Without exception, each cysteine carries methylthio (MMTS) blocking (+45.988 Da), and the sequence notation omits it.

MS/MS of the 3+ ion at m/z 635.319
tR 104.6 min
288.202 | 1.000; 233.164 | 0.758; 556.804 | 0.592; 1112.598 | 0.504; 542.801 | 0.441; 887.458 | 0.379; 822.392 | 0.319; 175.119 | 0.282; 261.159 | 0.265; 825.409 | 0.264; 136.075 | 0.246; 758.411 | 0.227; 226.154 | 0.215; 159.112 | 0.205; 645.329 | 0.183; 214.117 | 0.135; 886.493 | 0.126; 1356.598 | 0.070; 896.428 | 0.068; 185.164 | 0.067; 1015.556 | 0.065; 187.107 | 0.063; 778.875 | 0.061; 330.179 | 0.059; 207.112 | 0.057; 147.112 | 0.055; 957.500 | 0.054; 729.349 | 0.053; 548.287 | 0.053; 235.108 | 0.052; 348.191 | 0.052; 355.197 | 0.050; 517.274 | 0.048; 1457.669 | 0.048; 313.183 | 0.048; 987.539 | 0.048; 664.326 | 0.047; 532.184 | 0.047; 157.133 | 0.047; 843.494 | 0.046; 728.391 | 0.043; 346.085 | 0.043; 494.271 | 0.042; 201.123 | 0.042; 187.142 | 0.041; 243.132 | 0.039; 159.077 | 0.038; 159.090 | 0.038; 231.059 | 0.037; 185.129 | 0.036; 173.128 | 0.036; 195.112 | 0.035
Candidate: IFSVDDDPKEIQNDIR
Match probability: 99%
Chemical formula: C82H130N22O30; Monoisotopic mass: 1902.9323 Da; Intensity explained: 73%; Backbone bonds with an ion: 11 of 15; Protein: Low affinity vacuolar monovalent cation/H(+) antiporter (VNX1, P42839); Species: Saccharomyces cerevisiae; Residues whose order the peaks leave open: I1-F2, N13-D14
Explained peaks: 159.112 is internal SV-CO, 175.119 is y1, 187.107 is internal SV, 207.112 is internal FS-CO, 226.154 is internal PK, 231.059 is internal DD, 233.164 is a2, 235.108 is internal FS, 243.132 is internal EI, 261.159 is b2, 288.202 is y2, 330.179 is b3-H2O, 346.085 is internal DDD, 348.191 is b3, 355.197 is internal PKE, 517.274 is y4, 548.287 is y9-NH3++, 556.804 is y9++, 645.329 is y5, 729.349 is y12++, 758.411 is y6, 778.875 is y13++, 822.392 is y14++, 887.458 is y7, 1015.556 is y8, 1112.598 is y9, 1457.669 is y12

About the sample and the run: Sample species: Saccharomyces cerevisiae. The sample: material: whole cell lysate, affinity pulldown eluate; medium: YPD; time: mid-exponential phase. enzyme=trypsin. Instrument: Q Exactive.